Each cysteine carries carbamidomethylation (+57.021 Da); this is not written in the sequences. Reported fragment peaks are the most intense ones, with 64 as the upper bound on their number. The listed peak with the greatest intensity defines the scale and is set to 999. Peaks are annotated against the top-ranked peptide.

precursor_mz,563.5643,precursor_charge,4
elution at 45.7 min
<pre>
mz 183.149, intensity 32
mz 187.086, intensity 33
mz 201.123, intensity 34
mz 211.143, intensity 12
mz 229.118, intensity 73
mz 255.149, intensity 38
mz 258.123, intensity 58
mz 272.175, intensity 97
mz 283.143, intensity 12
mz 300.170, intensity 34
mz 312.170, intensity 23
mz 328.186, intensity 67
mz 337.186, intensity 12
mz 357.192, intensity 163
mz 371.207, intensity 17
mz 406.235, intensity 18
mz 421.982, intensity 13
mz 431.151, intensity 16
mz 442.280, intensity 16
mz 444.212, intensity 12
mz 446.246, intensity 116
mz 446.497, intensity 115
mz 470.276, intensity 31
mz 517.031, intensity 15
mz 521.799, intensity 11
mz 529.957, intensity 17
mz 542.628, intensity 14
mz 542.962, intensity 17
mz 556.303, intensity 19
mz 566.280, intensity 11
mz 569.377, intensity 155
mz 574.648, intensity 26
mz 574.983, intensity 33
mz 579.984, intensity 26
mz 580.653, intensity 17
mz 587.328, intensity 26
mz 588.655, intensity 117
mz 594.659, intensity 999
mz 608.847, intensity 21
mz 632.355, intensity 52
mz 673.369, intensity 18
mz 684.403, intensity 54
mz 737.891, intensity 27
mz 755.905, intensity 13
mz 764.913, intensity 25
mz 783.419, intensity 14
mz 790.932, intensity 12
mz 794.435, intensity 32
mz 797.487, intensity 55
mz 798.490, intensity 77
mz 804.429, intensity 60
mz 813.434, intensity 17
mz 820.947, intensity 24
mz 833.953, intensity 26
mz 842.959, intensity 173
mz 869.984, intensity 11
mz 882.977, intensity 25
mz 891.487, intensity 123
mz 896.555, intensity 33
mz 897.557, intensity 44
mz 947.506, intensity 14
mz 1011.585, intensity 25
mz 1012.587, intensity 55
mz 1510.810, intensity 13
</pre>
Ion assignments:
mz,ion
594.659,y15^3
842.959,y14^2
357.192,b3
891.487,y15^2
272.175,WL-CO internal
258.123,AW internal
632.355,y16^3
300.170,WL internal
183.149,LP-CO internal
794.435,y13^2
470.276,b4
737.891,y12^2
833.953,y14-H2O^2
882.977,y15-NH3^2
608.847,y10^2
673.369,y11^2
406.235,y10^3
529.957,y13^3
371.207,AWL internal
442.280,a4
947.506,y8
211.143,LP internal
566.280,PPIEE internal
Possible identities:
* VAWLPPIEELRPFSTPSRR (90%)
Modified residues: none
Elemental formula: C104H163N29O27
Theoretical neutral mass: 2250.2273 Da
Protein match: Putative VAMP-associated protein (CTHT_0063680, G0SEG6)
Taxon: Chaetomium thermophilum
Residues whose order the peaks leave open: V1-W3, L10-R11, P12-R19

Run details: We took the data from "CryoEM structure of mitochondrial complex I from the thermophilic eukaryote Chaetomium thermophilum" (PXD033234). The biological material was derived from Thermochaetoides thermophila. Recorded for this sample: material: purified mitochondrial complex I. The protein sample was treated with trypsin for digestion. Tandem mass spectra were obtained on Orbitrap Fusion Lumos by means of HCD fragmentation.